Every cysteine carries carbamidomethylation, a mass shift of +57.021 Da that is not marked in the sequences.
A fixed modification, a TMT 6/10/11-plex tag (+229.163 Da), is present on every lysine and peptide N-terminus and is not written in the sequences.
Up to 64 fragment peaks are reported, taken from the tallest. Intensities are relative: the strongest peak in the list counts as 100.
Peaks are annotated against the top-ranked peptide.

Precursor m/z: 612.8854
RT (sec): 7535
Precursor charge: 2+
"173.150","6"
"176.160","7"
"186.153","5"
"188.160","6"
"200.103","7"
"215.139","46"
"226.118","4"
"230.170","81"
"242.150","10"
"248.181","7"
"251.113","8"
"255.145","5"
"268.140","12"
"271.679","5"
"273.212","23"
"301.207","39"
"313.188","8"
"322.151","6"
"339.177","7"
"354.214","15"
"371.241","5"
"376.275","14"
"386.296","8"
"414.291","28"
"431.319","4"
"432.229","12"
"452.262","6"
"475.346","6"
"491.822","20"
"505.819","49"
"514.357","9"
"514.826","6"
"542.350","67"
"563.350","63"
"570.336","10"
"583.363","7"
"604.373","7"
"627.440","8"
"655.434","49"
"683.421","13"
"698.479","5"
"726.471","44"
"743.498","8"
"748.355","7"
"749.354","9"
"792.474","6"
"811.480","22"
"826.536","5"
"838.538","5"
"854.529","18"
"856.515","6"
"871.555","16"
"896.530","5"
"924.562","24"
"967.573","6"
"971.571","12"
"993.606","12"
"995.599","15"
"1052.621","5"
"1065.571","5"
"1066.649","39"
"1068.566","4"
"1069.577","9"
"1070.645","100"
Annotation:
mz,ion
230.170,tag ion
542.350,b3
505.819,b7²⁺
655.434,b4
215.139,y2
726.471,b5
301.207,b1
414.291,b2
924.562,y8
273.212,a1
811.480,y7
854.529,b6
354.214,y3-NH3
683.421,y6
993.606,b7-NH3
242.150,internal-LQ
570.336,y5
514.357,a3
386.296,a2
627.440,a4
313.188,internal-QLA
200.103,internal-AQ
604.373,p-NH3²⁺
371.241,y3
826.536,a6
698.479,a5
Sequence: ALQLAQRPV
Confidence: 99%
Not ruled out: nothing close
PTMs: only the fixed ones
Molecular formula: C52[13C]4H98N15[15N]O14
Calculated mass: 1223.7553 Da
Intensity explained: 56%
Protein match: Lysosomal acid glucosylceramidase (GBA1, P04062)
Observed mass: 1223.756 Da
Cleavage: one end was not made by the enzyme
Order not fixed by the main ion series: P8-V9

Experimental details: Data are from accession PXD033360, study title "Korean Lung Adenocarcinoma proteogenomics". Taxon: Homo sapiens. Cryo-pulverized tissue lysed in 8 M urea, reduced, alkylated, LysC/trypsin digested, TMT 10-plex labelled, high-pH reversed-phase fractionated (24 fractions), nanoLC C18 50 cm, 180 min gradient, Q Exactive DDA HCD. Proteolysis: trypsin. Which instrument and fragmentation? Q Exactive and HCD.